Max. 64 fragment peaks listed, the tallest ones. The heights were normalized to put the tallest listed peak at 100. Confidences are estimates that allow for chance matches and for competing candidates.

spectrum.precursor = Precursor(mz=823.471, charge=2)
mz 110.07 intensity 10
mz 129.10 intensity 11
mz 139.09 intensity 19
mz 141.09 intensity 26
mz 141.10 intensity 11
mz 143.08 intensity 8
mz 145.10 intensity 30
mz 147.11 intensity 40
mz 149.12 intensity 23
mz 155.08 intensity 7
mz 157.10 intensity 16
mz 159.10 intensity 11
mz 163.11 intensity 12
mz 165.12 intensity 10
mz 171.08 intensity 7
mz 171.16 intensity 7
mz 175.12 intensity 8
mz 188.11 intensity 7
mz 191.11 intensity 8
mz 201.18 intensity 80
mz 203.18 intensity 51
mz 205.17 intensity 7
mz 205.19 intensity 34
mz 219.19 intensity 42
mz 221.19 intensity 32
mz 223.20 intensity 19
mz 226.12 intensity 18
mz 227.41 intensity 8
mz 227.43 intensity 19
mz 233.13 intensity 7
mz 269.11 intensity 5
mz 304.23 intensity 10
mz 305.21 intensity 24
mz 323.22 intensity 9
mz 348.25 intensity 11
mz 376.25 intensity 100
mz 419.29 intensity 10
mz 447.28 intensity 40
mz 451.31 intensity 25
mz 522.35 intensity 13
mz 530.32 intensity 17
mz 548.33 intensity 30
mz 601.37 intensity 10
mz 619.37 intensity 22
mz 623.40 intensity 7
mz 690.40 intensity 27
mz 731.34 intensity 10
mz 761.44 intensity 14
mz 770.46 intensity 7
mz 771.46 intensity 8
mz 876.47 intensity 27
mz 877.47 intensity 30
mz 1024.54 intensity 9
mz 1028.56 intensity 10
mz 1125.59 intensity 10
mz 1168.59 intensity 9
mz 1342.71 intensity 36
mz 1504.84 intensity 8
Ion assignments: 451.31 y1+, 522.35 y2+, 623.40 y3+, 770.46 y4+, 376.25 b1+, 447.28 b2+, 548.33 b3+, 619.37 b4+, 690.40 b5+, 761.44 b6+, 876.47 b7+, 530.32 b3-H2O+, 348.25 a1+, 419.29 a2+, 305.21 whole tag, 877.47 b7+ iso1
Peptide: [+304.2054]-AATAAADFTAK[+304.2054], probability 0.99
Mods: an iTRAQ 8-plex tag on the N-terminus and an iTRAQ 8-plex tag on K11
Monoisotopic mass: 1644.9296 Da
Explained intensity: 36%
Bonds covered: 10 of 10
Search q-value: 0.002
Taxon: Capra hircus
Neutral mass: 1644.927 Da

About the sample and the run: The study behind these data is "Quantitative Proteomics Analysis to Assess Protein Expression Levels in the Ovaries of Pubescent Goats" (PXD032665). Material from Capra hircus was analysed. Recorded for this sample: strain: Anhui white goat; material: ovary; itraq mix: prepubertal and pubertal ovaries. Cleavage enzyme: trypsin. The instrument in this experiment was Q Exactive HF.